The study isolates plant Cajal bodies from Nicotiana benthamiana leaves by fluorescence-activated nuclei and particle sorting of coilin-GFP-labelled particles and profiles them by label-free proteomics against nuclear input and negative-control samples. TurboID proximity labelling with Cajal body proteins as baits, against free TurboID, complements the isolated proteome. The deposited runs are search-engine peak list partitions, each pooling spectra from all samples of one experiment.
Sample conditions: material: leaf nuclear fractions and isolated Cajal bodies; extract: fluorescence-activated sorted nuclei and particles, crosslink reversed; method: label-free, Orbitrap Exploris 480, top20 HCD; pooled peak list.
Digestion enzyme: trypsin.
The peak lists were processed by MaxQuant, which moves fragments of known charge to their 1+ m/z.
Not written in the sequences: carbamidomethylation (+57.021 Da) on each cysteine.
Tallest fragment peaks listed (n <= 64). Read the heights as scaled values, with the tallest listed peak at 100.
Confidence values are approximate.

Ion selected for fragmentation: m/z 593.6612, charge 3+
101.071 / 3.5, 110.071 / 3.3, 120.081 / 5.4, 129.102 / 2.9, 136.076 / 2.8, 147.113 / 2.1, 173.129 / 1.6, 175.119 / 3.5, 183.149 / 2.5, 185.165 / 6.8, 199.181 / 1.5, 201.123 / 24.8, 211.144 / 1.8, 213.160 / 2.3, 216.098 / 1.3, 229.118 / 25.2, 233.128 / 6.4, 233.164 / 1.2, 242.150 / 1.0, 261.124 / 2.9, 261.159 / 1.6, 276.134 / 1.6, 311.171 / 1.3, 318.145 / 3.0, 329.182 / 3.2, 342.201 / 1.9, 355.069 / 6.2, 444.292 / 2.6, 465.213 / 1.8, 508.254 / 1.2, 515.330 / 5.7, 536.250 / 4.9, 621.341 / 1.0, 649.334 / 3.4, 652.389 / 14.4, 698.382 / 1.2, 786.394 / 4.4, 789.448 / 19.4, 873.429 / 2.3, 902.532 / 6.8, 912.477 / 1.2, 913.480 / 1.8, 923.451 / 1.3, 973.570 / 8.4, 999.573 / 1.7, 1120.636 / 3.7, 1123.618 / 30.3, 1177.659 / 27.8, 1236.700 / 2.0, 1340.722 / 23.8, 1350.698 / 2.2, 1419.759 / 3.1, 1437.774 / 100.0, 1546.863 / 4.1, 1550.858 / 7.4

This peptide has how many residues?
Length: 16 residues.

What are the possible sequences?
DLLPYGFAIHHAGLVR
Est. probability: 0.99

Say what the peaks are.
110.071 -> imm H; 120.081 -> imm F; 136.076 -> imm Y; 175.119 -> y1; 183.149 -> int. LP-CO; 185.165 -> int. LV-CO; 201.123 -> a2; 211.144 -> int. LP; 213.160 -> int. LV; 229.118 -> b2; 233.128 -> int. PY-CO; 242.150 -> int. AGL; 261.124 -> int. PY; 276.134 -> int. GFA; 318.145 -> int. PYG; 342.201 -> b3; 444.292 -> y4; 465.213 -> int. PYGF; 515.330 -> y5; 536.250 -> int. PYGFA; 649.334 -> int. PYGFAI; 652.389 -> y6; 789.448 -> y7; 902.532 -> y8; 973.570 -> y9; 1120.636 -> y10; 1177.659 -> y11; 1340.722 -> y12; 1437.774 -> y13; 1550.858 -> y14

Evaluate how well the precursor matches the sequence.
Calculated m/z 593.6615 implies an error of -0.6 ppm.